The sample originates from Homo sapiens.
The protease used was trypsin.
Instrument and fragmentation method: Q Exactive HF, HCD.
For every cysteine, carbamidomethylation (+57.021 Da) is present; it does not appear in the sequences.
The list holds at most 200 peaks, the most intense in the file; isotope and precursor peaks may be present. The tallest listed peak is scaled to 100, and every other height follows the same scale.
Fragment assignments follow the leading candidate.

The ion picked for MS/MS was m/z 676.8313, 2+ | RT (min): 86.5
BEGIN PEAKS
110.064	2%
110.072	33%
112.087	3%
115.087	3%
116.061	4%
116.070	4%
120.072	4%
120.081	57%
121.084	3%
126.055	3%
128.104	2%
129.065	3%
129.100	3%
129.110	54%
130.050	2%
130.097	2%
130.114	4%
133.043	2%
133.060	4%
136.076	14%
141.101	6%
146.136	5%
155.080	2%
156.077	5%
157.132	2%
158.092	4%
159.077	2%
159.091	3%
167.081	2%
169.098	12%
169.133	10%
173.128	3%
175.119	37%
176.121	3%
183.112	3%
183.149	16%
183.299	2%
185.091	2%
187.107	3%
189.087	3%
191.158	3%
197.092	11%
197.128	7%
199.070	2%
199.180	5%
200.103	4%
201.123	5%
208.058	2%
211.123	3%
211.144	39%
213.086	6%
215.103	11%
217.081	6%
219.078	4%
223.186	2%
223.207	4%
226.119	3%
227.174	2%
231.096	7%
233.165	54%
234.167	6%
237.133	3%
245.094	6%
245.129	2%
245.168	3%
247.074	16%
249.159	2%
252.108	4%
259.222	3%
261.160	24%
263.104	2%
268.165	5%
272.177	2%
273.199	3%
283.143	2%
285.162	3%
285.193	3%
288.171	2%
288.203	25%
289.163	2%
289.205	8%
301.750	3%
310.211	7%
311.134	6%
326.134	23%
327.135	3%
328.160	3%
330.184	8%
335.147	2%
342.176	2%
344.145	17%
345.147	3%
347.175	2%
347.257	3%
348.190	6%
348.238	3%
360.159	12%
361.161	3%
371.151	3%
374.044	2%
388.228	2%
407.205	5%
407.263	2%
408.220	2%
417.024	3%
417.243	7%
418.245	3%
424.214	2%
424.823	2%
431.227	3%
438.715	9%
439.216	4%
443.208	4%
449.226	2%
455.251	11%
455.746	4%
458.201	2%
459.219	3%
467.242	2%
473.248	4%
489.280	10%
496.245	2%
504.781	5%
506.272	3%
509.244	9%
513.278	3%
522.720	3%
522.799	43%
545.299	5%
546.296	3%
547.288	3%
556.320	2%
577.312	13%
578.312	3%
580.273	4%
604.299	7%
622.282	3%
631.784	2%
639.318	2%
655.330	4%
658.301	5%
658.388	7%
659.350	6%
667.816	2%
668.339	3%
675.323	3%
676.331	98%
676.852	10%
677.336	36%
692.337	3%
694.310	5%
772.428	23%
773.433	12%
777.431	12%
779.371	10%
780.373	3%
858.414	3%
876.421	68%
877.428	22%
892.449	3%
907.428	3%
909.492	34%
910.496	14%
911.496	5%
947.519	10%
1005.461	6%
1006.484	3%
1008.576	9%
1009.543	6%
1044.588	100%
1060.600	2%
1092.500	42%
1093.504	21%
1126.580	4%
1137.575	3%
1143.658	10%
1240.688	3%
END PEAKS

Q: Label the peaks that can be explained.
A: 175.119 = y1, 407.205 = y3, 506.272 = y4, 577.312 = y5, 692.337 = y6, 779.371 = y7, 876.421 = y8, 438.715 = y8^2, 1005.461 = y9, 1092.500 = y10, 261.160 = b2, 348.190 = b3, 158.092 = y1-17, 858.414 = y8-18, 330.184 = b3-18, 459.219 = b4-18, 233.165 = a2, 667.816 = precursor-18^2, 112.087 = imm. R-17, 120.081 = imm. F, 121.084 = imm. F M+1, 176.121 = y1 M+1, 234.167 = a2 M+1, 439.216 = y8^2 M+1, 578.312 = y5 M+1, 780.373 = y7 M+1, 877.428 = y8 M+1, 1093.504 = y10 M+1

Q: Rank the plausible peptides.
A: FLSEPSDAVTMR
Assignment confidence: 0.99

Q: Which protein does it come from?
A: Netrin receptor DCC (DCC, P43146), residues 42 to 53.

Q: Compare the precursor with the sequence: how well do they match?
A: Calculation gives m/z 676.8294, hence an error of +2.8 ppm.